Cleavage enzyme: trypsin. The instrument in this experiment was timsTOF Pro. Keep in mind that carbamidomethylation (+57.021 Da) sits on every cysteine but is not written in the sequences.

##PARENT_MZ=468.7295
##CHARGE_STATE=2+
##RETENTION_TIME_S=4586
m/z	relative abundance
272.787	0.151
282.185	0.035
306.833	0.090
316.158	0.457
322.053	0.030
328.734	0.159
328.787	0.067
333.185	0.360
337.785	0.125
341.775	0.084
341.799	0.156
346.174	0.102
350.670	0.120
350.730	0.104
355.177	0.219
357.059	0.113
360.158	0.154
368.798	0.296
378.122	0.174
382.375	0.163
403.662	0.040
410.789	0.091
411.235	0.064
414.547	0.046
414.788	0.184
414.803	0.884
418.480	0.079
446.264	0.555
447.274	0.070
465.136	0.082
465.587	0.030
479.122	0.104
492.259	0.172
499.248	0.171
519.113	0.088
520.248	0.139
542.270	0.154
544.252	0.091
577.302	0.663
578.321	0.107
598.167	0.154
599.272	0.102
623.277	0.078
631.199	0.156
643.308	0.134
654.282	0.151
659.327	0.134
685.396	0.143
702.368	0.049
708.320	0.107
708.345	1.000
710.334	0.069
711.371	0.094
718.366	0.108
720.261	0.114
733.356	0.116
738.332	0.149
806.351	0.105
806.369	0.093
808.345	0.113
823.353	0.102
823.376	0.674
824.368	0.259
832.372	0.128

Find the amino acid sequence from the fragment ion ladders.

At charge 2+, a precursor m/z of 468.7295 gives a neutral mass of 935.444 Da.

Reading the y ions from the C-terminus, with water plus a proton (19.018) as the start:
y? 333.185: +314.167 = a gap that fits K + W (order open)
y? 446.264: +113.079 = L/I
y? 577.302: +131.038 = M
y? 708.345: +131.043 = M
y? 823.376: +115.031 = D
Last y ion to whole peptide (MH+): 113.08 = L/I

These steps get as far as LDMML{314.167}, leaving the gaps open. Any L could be I.

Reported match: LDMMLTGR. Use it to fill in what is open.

314.167 Da is TGR, whose residues add up to 314.170.
Total: 935.457 Da calculated, 935.444 Da from the precursor.

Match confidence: 99%
Fragment assignments:
316.158  y3-17
333.185  y3
346.174  int. MLT
360.158  b3
446.264  y4
577.302  y5
708.345  y6
806.351  y7-17
823.376  y7